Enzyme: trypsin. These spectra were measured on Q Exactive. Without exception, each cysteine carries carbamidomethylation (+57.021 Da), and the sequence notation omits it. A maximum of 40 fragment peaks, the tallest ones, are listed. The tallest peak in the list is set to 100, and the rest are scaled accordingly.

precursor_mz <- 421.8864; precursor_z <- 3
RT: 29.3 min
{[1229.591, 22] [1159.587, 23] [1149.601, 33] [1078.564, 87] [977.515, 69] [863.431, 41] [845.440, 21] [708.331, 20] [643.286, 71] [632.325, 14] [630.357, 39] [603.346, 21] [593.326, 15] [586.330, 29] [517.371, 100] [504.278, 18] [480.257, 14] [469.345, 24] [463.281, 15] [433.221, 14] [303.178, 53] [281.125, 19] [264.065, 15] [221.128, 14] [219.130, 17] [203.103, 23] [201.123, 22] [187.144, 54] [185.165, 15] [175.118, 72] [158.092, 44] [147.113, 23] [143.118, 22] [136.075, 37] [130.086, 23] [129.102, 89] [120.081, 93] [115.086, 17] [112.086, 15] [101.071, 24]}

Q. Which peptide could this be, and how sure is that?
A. NATIRFEEQR, probability 0.99

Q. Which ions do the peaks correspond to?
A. y1 +R at 175.118, y2 +Q at 303.178, y5 +FEE at 708.331, y7 +IR at 977.515, y8 +T at 1078.564, y9 +A at 1149.601, y7-H2O++ at 480.257, a2 at 158.092, p++ at 632.325, RFE internal at 433.221, imm(Q) at 101.071, imm(R-NH3) at 112.086, imm(F) at 120.081

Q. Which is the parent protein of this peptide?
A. ATP synthase subunit b, chloroplastic (atpF, Q6YXK2, Physcomitrium patens), residues 126 to 135.

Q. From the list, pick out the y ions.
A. y1, y2, y5, y7, y8 and y9.

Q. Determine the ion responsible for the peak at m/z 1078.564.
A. m/z 1078.564 is labelled y8, which refers to the last 8 residues (TIRFEEQR), charge 1+.